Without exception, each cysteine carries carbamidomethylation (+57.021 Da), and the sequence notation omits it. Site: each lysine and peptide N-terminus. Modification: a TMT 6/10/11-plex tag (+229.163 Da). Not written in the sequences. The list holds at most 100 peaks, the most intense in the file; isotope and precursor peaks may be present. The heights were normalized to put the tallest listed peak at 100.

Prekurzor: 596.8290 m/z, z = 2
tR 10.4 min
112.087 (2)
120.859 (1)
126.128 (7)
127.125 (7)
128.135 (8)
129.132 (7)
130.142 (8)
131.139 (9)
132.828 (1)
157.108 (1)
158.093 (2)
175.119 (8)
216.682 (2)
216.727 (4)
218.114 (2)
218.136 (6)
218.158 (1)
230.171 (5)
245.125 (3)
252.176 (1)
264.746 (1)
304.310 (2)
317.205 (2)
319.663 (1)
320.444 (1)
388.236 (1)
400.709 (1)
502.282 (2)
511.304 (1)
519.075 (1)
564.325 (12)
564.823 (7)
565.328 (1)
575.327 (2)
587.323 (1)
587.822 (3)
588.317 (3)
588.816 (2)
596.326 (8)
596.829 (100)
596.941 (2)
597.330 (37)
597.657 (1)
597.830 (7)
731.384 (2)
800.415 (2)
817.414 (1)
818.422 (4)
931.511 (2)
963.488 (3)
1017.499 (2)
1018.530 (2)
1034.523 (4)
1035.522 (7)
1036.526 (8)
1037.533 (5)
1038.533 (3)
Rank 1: SANTQSISR (confidence 0.99)
Modified residues: only the fixed ones; Calculated monoisotopic mass: 1191.6411 Da; Mass error: +2.0 ppm; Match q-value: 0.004; Stretches of unproven order: T4-Q5
Assigned peaks: 175.119 y1, 317.205 b1, 388.236 b2, 502.282 b3, 731.384 b5, 818.422 b6, 931.511 b7, 1018.530 b8, 157.108 y1-H2O, 158.093 y1-NH3, 245.125 y2-NH3, 800.415 b6-H2O, 587.822 p-H2O(2+), 596.829 p(2+), 112.087 immonium R-NH3, 230.171 intact tag, 126.128 tag reporter, 127.125 tag reporter, 128.135 tag reporter, 129.132 tag reporter, 130.142 tag reporter, 131.139 tag reporter, 597.330 p(2+) isotope, 597.830 p(2+) 2nd isotope

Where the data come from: The analysed material came from Rattus norvegicus. Sample details: material: adenohypophysis; multiplexed conditions: negative control and GnRH (gonadorelin) treated. Cleaved with trypsin. The fragmentation method was HCD, and the measurements were made on Q Exactive HF.